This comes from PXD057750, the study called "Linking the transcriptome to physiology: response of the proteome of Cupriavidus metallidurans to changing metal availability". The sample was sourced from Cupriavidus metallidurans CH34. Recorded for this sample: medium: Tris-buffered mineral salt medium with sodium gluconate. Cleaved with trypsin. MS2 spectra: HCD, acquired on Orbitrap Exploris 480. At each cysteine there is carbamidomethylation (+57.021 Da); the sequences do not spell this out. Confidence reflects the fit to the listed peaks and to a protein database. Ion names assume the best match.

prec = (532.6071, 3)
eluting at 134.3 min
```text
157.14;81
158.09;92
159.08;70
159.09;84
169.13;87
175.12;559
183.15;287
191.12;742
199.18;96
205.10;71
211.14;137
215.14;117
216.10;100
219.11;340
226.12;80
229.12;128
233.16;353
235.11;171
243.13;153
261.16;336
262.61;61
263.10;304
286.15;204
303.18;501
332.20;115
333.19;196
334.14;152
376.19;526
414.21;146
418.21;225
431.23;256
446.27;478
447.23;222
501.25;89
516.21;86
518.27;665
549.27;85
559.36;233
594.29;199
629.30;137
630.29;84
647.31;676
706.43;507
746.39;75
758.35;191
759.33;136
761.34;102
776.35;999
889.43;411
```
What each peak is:
* 175.12 = y1 +R
* 303.18 = y2 +Q
* 431.23 = y3 +Q
* 518.27 = y4 +S
* 647.31 = y5 +E
* 776.35 = y6 +E
* 889.43 = y7 +L
* 219.11 = b2 +AF
* 332.20 = b3 +I
* 447.23 = b4 +D
* 594.29 = b5 +F
* 158.09 = y1-NH3
* 286.15 = y2-NH3
* 414.21 = y3-NH3
* 501.25 = y4-NH3
* 629.30 = y5-H2O
* 630.29 = y5-NH3
* 758.35 = y6-H2O
* 759.33 = y6-NH3
* 191.12 = a2
* 215.14 = int(LE-CO)
* 216.10 = int(SQ)
* 229.12 = int(ID)
* 235.11 = int(DF-CO)
* 243.13 = int(LE)
* 263.10 = int(DF)
* 376.19 = int(FID)
Sequence: AFIDFLLEESQQR
Estimated probability: 99%
Modifications: none; Calculated monoisotopic mass: 1594.7991 Da; Mass error: +0.2 ppm; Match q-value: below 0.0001; Protein match: Transcriptional regulator, LysR family (Rmet_3570, Q1LHD4); Residues: 284-296; Neutral mass: 1594.799 Da; Residues the ladder does not order: A1-F2
Further peaks fit a co-eluting peptide: QVSFTDTIFIIGTR [z=3] - y3 333.19, y4 446.27, y5 559.36, y6 706.43